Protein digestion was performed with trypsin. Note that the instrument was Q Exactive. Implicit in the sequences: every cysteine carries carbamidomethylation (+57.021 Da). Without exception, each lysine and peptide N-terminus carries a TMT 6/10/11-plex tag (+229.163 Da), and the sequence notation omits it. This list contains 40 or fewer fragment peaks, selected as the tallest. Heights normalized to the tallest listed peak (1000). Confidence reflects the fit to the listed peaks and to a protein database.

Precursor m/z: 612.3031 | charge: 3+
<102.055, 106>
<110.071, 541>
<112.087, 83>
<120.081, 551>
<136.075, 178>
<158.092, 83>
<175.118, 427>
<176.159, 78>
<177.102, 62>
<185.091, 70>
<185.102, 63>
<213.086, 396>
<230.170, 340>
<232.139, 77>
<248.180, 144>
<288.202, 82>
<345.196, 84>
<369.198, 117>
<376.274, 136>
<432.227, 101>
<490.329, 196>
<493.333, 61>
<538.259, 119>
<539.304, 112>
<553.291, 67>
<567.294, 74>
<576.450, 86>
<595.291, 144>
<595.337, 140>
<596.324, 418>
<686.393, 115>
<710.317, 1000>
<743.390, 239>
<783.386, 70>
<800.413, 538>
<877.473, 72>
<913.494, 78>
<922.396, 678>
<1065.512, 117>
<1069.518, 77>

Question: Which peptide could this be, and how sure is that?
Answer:
1) DSYDPDIGFGGIHGR [secure]

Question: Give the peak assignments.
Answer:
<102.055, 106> unknown
<110.071, 541> H immonium
<112.087, 83> R-NH3 immonium
<120.081, 551> F immonium
<136.075, 178> Y immonium
<158.092, 83> y(1)-NH3
<175.118, 427> y(1)
<176.159, 78> unknown
<177.102, 62> unknown
<185.091, 70> internal DP-CO
<185.102, 63> y(3)++
<213.086, 396> internal DP
<230.170, 340> cleaved tag
<232.139, 77> y(2)
<248.180, 144> unknown
<288.202, 82> unknown
<345.196, 84> b(1)
<369.198, 117> y(3)
<376.274, 136> unknown
<432.227, 101> b(2)
<490.329, 196> unknown
<493.333, 61> unknown
<538.259, 119> unknown
<539.304, 112> y(5)
<553.291, 67> unknown
<567.294, 74> a(3)
<576.450, 86> unknown
<595.291, 144> b(3)
<595.337, 140> unknown
<596.324, 418> y(6)
<686.393, 115> unknown
<710.317, 1000> b(4)
<743.390, 239> y(7)
<783.386, 70> y(8)-NH3
<800.413, 538> y(8)
<877.473, 72> unknown
<913.494, 78> y(9)
<922.396, 678> b(6)
<1065.512, 117> unknown
<1069.518, 77> unknown

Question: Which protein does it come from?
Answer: DnaJ homolog subfamily B member 13 (NEMVEDRAFT_v1g188073, A7SC61), residues 111 to 125.

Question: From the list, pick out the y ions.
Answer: y1, y2, y3, y5, y6, y7, y8 and y9.

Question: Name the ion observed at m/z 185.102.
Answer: The identity of the m/z 185.102 peak is y(3)++: the last 3 residues (HGR), charge 2+.

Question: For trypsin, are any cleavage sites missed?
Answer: None present.